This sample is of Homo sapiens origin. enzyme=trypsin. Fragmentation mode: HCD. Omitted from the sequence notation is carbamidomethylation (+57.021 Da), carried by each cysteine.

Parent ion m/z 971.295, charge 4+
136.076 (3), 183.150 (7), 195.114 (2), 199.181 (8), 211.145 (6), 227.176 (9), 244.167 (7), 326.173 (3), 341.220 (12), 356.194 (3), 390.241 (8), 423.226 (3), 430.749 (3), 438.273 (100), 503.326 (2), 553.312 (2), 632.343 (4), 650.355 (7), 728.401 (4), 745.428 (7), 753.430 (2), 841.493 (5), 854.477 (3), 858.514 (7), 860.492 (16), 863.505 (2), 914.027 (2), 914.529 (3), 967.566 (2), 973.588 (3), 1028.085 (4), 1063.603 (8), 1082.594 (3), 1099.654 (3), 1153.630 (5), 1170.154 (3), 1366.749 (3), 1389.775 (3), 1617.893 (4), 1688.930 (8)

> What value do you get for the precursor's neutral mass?
3881.151 Da, where the mass equals 4 times (m/z − 1.00728).

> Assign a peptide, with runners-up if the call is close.
* IIYLNQLLQEDSLNVADLTSLRAPLDIPIPDPPPK: 99%

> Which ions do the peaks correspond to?
244.167 = y2, 341.220 = y3, 438.273 = y4, 650.355 = y6, 860.492 = y8, 430.749 = y8(2+), 863.505 = y16(2+), 914.027 = y17(2+), 1028.085 = y19(2+), 1063.603 = y20(2+), 1170.154 = y22(2+), 227.176 = b2, 390.241 = b3, 503.326 = b4, 745.428 = b6, 858.514 = b7, 1099.654 = b9, 632.343 = y6-18, 728.401 = b6-17, 841.493 = b7-17, 199.181 = a2, 183.150 = int. PL-28, 195.114 = int. PP, 211.145 = int. PL, 326.173 = int. PLD, 356.194 = int. LNQ, 423.226 = int. PIPD, 136.076 = imm. Y, 914.529 = y17(2+) M+1

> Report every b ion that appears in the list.
b2, b3, b4, b6, b7 and b9.

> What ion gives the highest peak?
You are looking at y4 at m/z 438.273, which corresponds to the last 4 residues (PPPK), charge 1+.